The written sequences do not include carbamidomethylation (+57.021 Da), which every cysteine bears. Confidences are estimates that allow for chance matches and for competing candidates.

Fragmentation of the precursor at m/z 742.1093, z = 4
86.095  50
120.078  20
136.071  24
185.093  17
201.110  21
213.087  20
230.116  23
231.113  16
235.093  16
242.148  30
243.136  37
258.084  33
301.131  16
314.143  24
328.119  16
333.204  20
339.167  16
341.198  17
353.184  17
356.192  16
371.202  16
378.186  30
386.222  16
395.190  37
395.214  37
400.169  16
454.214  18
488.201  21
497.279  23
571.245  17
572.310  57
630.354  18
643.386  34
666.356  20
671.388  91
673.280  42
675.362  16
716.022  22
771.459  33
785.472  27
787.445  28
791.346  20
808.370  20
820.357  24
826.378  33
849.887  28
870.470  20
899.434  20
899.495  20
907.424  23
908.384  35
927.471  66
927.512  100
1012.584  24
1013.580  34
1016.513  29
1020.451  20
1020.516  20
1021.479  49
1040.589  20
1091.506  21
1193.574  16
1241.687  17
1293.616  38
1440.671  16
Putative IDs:
1. RAVSTGVQAGIPMPCFTTALSFYDGYR (very likely)
Monoisotopic mass: 2964.4262 Da
Mass error: -6.1 ppm
Explained intensity: 36%
Species: Homo sapiens
Observed mass: 2964.408 Da
Stretches of unproven order: R1-G6, Q8-A9, P12-C15, A19-S21, Y23-R27
Fragment assignments:
| m/z | ion |
|---|---|
| 86.10 | L/I immonium |
| 120.08 | F immonium |
| 242.15 | AGI internal |
| 356.19 | GVQA internal |
| 497.28 | b5-H2O |
| 572.31 | b6 |
| 643.39 | a7 |
| 671.39 | b7 |
| 673.28 | y5 |
| 820.36 | y6 |
| 870.47 | b9 |
| 899.50 | a10 |
| 927.51 | b10 |
| 1012.58 | a11 |
| 1040.59 | b11 |
| 1091.51 | y9 |
| 1293.62 | y11 |
| 1440.67 | y12 |

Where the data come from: Organism: Homo sapiens. Conditions of this sample: material: induced pluripotent stem cells; strain: 32R1-P32. enzyme=trypsin. Mass spectrometer: TripleTOF 5600.